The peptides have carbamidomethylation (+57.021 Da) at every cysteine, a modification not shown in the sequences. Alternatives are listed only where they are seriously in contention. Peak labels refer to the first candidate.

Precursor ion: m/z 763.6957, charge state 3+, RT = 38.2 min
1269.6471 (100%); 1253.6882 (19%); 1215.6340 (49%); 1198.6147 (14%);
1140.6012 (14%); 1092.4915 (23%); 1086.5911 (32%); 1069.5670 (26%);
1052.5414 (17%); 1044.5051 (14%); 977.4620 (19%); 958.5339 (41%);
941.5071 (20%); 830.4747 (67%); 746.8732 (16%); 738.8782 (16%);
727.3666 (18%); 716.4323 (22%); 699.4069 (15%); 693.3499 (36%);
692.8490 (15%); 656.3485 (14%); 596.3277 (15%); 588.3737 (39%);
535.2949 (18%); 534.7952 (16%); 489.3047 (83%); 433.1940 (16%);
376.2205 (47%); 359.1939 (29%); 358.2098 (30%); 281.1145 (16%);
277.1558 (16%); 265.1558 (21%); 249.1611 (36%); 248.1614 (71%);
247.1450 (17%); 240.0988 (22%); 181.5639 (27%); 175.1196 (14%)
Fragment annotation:
* 175.1196 = y1
* 596.3277 = y5
* 727.3666 = y6
* 977.4620 = y8
* 1092.4915 = y9
Proposed peptide: VGSGGHWSATSK(+42.01)DSYMNHGLR
Estimated probability: 85%
Close rivals: none
Formula: C97H145N31O32S
Calculated mass: 2288.0393 Da
Precursor error: +11.4 ppm
Matched intensity: 8%
Source protein: Phosphatidylethanolamine N-methyltransferase (CHO2, P05374)
Residues: 708-728
Measured neutral mass: 2288.065 Da

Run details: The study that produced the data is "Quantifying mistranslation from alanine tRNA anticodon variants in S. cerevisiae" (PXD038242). Source species: Saccharomyces cerevisiae. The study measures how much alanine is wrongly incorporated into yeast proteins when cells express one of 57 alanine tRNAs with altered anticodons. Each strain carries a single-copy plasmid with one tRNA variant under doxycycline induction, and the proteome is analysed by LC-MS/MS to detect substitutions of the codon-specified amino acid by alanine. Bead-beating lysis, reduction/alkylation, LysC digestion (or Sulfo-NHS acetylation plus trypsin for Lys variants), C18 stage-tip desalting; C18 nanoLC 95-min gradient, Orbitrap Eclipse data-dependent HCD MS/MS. The proteins underwent trypsin digestion. The instrument was Orbitrap Eclipse, and the fragmentation method was HCD.